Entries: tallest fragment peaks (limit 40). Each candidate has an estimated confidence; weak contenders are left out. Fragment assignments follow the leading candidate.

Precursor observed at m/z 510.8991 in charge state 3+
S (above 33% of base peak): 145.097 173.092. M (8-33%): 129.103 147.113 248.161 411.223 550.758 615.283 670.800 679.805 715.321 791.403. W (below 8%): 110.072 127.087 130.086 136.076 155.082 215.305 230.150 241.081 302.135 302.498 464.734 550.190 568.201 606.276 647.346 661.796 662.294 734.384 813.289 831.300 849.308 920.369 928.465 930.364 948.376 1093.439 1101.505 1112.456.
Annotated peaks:
147.11	y1
248.16	y2
411.22	y3
647.35	y5
734.38	y6
791.40	y7
928.47	y8
464.73	y8++
550.76	y10++
615.28	y11++
679.81	y12++
715.32	y13++
173.09	b2
302.14	b3
129.10	y1-H2O
130.09	y1-NH3
230.15	y2-H2O
606.28	y11-H2O++
670.80	y12-H2O++
155.08	b2-H2O
145.10	a2
110.07	immonium H
136.08	immonium Y
Candidates, best first:
1) TAQ[Deamidated]EGDHGSHVYTK [firm, 99%]
Formula: C64H95N19O25 | Theoretical neutral mass: 1529.6747 Da | Error: +0.5 ppm | Share of listed intensity explained: 86% | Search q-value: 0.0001 | Protein: Alpha-2-macroglobulin (A2M, P01023) | Location: 1134-1147 | Species: Homo sapiens | Measured neutral mass: 1529.675 Da

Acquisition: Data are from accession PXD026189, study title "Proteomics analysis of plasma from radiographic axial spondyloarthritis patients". The sample was sourced from Homo sapiens. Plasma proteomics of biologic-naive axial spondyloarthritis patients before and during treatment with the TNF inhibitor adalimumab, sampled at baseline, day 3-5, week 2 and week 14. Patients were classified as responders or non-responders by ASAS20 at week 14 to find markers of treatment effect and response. The sample: material: depleted plasma; time: baseline; treatment: none (pre-treatment); clinical group: axial spondyloarthritis, non-responder. The peptides result from digestion with trypsin. Spectra were acquired on Q Exactive HF.